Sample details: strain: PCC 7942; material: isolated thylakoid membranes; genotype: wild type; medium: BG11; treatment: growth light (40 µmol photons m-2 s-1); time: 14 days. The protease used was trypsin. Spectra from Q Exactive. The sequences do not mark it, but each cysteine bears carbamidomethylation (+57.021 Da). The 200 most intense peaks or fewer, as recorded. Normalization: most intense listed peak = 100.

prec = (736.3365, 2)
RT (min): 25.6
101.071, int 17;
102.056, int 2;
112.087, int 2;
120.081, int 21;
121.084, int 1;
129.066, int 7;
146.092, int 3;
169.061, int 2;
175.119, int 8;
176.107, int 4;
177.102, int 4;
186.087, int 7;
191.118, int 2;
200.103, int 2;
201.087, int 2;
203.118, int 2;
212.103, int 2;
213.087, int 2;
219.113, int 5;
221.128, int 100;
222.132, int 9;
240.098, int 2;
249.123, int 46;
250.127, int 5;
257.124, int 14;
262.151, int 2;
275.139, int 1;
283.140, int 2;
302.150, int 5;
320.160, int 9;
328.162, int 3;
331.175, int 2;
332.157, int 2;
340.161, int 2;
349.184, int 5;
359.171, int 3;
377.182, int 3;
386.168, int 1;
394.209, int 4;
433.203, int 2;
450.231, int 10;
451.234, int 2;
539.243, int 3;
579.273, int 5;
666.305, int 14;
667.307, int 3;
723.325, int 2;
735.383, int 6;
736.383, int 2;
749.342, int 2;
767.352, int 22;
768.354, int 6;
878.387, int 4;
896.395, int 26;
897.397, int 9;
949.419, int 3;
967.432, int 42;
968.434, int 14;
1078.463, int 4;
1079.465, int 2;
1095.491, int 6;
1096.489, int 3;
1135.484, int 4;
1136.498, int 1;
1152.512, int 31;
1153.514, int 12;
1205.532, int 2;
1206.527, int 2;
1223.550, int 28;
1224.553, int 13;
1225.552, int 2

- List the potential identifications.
  TFAGQAETSETSSR, firm

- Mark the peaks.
  101.071 is imm(Q) | 102.056 is imm(E) | 112.087 is imm(R-NH3) | 120.081 is imm(F) | 121.084 is imm(F) isotope | 129.066 is internal AG | 175.119 is y1 | 186.087 is internal GQ | 191.118 is internal FA-CO | 200.103 is internal QA | 201.087 is internal AE | 219.113 is internal FA | 221.128 is a2 | 222.132 is a2 isotope | 249.123 is b2 | 250.127 is b2 isotope | 257.124 is internal AGQ | 262.151 is y2 | 302.150 is b3-H2O | 320.160 is b3 | 328.162 is internal AGQA | 331.175 is y3-H2O | 332.157 is y3-NH3 | 349.184 is y3 | 359.171 is b4-H2O | 377.182 is b4 | 386.168 is internal GQAE | 433.203 is y4-NH3 | 450.231 is y4 | 451.234 is y4 isotope | 539.243 is y10-H2O++ | 579.273 is y5 | 666.305 is y6 | 667.307 is y6 isotope | 749.342 is y7-H2O | 767.352 is y7 | 768.354 is y7 isotope | 878.387 is y8-H2O | 896.395 is y8 | 897.397 is y8 isotope | 949.419 is y9-H2O | 967.432 is y9 | 968.434 is y9 isotope | 1078.463 is y10-NH3 | 1079.465 is y10-NH3 isotope | 1095.491 is y10 | 1096.489 is y10 isotope | 1135.484 is y11-NH3 | 1152.512 is y11 | 1153.514 is y11 isotope | 1205.532 is y12-H2O | 1206.527 is y12-NH3 | 1223.550 is y12 | 1224.553 is y12 isotope | 1225.552 is y12 2nd isotope

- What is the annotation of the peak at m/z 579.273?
  The identity of the m/z 579.273 peak is y5: the last 5 residues (ETSSR), charge 1+.

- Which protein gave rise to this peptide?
  Uncharacterized protein (Synpcc7942_0843, Q31PZ5), residues 111 to 124.

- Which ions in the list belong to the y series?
  y1, y2, y3, y4, y5, y6, y7, y8, y9, y10, y11 and y12.

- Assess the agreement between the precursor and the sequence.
  By calculation the m/z is 736.3366, which means an error of -0.1 ppm.